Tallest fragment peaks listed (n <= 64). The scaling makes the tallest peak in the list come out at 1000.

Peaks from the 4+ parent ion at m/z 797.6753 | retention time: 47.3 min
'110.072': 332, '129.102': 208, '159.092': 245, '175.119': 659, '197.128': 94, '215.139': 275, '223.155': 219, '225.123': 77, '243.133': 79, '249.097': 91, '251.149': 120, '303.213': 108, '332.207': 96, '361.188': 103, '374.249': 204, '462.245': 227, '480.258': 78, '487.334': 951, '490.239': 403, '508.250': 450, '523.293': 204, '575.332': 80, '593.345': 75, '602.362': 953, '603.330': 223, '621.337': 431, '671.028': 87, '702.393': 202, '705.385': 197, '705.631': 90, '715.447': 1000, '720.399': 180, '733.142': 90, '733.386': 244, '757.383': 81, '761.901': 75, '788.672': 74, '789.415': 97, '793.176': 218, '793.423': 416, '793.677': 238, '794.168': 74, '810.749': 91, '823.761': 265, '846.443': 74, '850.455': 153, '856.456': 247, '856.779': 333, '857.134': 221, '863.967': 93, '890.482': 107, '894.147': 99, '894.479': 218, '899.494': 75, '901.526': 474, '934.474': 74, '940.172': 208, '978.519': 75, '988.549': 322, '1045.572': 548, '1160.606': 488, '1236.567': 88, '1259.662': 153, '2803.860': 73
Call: ELQHIVGSQHIRAEKAMVDGSWLDLAKR
How sure: 99%
Modifications: none
Molecular formula: C139H227N43O41S
Calculated monoisotopic mass: 3186.6720 Da
Precursor mass error: +0.0 ppm
Source protein: Tumor necrosis factor ligand superfamily member 11 (TNFSF11, O14788)
Taxon: Homo sapiens
Peak labels: 110.072 is H immonium; 159.092 is W immonium; 175.119 is y1; 215.139 is a2; 223.155 is internal HI-CO; 225.123 is b2-H2O; 243.133 is b2; 251.149 is internal HI; 303.213 is y2; 374.249 is y3; 480.258 is a4; 487.334 is y4; 490.239 is b4-H2O; 508.250 is b4; 523.293 is y9++; 602.362 is y5; 603.330 is b5-H2O; 621.337 is b5; 702.393 is b6-H2O; 715.447 is y6; 720.399 is b6; 793.176 is precursor-H2O++++; 793.423 is precursor-NH3++++; 793.677 is precursor-NH3++++ 13C; 846.443 is b8-H2O; 856.456 is y23+++; 863.967 is b15++; 890.482 is b16-H2O++; 894.147 is y24+++; 894.479 is y24+++ 13C; 899.494 is b16++; 901.526 is y7; 988.549 is y8; 1045.572 is y9; 1160.606 is y10; 1259.662 is y11

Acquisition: The sample was sourced from Homo sapiens. Enzyme: trypsin. Fragmentation | HCD.